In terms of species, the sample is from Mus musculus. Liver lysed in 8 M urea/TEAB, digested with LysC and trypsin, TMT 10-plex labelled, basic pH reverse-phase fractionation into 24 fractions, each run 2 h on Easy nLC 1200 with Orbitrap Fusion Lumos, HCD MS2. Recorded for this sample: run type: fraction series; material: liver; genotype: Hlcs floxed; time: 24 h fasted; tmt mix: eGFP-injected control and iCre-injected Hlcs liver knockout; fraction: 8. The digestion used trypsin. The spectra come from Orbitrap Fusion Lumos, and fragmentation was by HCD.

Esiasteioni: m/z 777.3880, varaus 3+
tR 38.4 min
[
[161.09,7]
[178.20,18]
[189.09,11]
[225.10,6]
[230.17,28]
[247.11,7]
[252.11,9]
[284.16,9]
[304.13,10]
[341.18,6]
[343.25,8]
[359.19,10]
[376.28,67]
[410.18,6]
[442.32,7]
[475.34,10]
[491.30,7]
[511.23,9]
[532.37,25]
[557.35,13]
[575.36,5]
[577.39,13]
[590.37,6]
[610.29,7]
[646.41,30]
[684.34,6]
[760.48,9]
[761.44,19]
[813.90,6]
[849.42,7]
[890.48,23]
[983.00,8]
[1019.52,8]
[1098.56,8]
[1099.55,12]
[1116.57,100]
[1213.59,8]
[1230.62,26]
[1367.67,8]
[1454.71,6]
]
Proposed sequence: STIGVM(ox)VTASHNPEEDNGVK(tmt) 0.99
Theoretical neutral mass: 2329.1423 Da
Mass error: -0.0 ppm
Explained intensity: 80%
Cleavages seen: 14 of 19
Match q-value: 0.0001
From protein: Phosphoacetylglucosamine mutase (Pgm3, Q9CYR6)
Protein positions: 55-74
Observed mass: 2329.142 Da
Peak identities: a2 = 161.09; b2 = 189.09; internal-SH = 225.10; tag ion = 230.17; internal-VM(ox) = 247.11; internal-HN = 252.11; b3-H2O = 284.16; internal-GVM(ox) = 304.13; b4-H2O = 341.18; b4 = 359.19; y1 = 376.28; internal-ASHN = 410.18; y2 = 475.34; y3 = 532.37; y4 = 646.41; y10++ = 684.34; y5 = 761.44; y13++ = 813.90; y6 = 890.48; y7 = 1019.52; y8-H2O = 1098.56; y8-NH3 = 1099.55; y8 = 1116.57; y9-NH3 = 1213.59; y9 = 1230.62; y10 = 1367.67; y11 = 1454.71